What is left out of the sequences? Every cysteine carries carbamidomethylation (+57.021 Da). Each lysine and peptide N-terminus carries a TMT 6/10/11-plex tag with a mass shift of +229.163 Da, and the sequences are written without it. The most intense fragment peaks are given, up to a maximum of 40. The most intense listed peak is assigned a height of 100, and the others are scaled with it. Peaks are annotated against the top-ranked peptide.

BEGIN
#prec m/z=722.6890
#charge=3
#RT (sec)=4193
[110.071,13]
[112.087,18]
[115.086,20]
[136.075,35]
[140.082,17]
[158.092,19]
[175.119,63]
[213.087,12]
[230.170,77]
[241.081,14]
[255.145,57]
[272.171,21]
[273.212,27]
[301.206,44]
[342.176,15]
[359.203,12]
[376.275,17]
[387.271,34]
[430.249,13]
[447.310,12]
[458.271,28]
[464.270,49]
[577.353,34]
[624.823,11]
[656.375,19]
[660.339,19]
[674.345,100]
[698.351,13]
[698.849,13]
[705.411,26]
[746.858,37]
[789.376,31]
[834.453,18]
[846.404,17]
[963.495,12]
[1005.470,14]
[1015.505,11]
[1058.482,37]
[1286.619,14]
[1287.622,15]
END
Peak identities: {"y1": 175.119, "y2": 272.171, "y3": 359.203, "y4": 458.271, "y6": 674.345, "y7": 789.376, "b1": 301.206, "b2": 464.270, "b3": 577.353, "b4": 705.411, "b5": 834.453, "b6": 963.495, "b8^2": 624.823, "b10^2": 746.858, "y1-17": 158.092, "y2-17": 255.145, "y3-17": 342.176, "a1": 273.212, "R-17 immonium": 112.087, "Y immonium": 136.075, "tag ion": 230.170}
Sequences that fit:
  AYLQEEEREN[Deamidated]SEVSPR, probability 99%
Modifications: deamidation on N10
Calculated monoisotopic mass: 2165.0439 Da
Mass error: +0.6 ppm
Order not fixed by the main ion series: E7-R8, S11-E12

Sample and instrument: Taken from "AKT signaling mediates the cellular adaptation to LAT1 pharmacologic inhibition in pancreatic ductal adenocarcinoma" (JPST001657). Sample source (organism): Homo sapiens. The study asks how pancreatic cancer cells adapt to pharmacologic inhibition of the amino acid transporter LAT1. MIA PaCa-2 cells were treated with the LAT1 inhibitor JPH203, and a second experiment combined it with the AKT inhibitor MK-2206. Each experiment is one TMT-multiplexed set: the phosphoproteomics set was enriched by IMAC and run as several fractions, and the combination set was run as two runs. Sample conditions: strain: MIA PaCa-2; material: cells. The digesting enzyme was trypsin. Run on Q Exactive.